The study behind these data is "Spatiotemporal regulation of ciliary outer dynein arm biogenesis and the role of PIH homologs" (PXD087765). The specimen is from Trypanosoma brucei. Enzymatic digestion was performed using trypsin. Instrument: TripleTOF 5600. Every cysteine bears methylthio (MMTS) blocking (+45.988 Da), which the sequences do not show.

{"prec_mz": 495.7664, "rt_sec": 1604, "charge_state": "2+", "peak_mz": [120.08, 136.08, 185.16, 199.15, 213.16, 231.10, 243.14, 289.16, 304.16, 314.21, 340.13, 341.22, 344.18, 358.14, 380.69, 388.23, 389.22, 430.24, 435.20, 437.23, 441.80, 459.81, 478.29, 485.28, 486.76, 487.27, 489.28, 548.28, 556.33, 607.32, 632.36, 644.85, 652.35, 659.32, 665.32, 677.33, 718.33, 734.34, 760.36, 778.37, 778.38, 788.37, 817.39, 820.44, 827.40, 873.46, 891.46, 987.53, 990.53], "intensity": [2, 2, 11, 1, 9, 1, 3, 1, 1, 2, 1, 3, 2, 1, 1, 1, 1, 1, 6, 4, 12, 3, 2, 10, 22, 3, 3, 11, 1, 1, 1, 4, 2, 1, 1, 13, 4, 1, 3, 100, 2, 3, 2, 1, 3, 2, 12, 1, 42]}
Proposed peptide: VLTELMER (99%)
Chemical formula: C42H75N11O14S
Theoretical neutral mass: 989.5216 Da
Matched intensity: 76%
Protein match: ubiquitinyl hydrolase 1 (Tb08.6H23.260, Q57U46)
Residues: 4294-4301
Taxon: Trypanosoma brucei
Order not fixed by the main ion series: E7-R8
Annotation: a2+ (185.16), b2+ (213.16), TE internal (231.10), y2+ (304.16), b3+ (314.21), LTE internal (344.18), y6-H2O++ (380.69), y3+ (435.20), y7-H2O++ (437.23), p-H2O++ (486.76), p-H2O++ isotope (487.27), y4+ (548.28), b5+ (556.33), y5-H2O+ (659.32), y5+ (677.33), y6-H2O+ (760.36), y6+ (778.37), y7-H2O+ (873.46), y7+ (891.46), p+ (990.53)